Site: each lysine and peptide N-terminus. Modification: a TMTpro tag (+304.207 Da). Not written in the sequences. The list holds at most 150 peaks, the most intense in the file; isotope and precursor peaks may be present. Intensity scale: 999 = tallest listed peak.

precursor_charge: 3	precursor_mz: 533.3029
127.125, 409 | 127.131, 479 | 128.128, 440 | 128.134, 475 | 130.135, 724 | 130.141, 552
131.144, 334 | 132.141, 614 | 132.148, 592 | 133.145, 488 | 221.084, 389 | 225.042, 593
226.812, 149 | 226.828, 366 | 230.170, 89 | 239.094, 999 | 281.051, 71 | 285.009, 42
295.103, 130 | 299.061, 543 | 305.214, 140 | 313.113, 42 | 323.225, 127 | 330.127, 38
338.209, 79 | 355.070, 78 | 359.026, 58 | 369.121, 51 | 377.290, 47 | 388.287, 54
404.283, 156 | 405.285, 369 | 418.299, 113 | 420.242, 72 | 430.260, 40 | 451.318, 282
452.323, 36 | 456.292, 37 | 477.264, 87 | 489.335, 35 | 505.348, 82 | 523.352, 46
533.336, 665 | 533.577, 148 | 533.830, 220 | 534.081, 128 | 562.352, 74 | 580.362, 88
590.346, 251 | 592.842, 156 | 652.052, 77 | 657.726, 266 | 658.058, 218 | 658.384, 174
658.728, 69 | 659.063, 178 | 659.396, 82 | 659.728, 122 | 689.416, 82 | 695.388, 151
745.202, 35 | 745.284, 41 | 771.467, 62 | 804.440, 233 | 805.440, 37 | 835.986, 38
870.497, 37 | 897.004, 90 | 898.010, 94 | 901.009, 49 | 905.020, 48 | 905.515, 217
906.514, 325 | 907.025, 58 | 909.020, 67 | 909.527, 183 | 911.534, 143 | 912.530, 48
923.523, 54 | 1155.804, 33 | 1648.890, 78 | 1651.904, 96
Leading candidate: DGLVDVDEK [99%]
Monoisotopic mass: 1596.8856 Da; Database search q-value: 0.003
Fragment assignments:
y1	451.318
y2	580.362
y3	695.388
b1	420.242
b2	477.264
b3	590.346
b4	689.416
b5	804.440
a3	562.352
intact tag	305.214
tag reporter	127.125
tag reporter	127.131
tag reporter	128.128
tag reporter	128.134
tag reporter	130.135
tag reporter	130.141
tag reporter	131.144
tag reporter	132.141
tag reporter	132.148
tag reporter	133.145
y1+i	452.323
b5+i	805.440

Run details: The proteins had been digested by trypsin. Instrument | Orbitrap Fusion Lumos.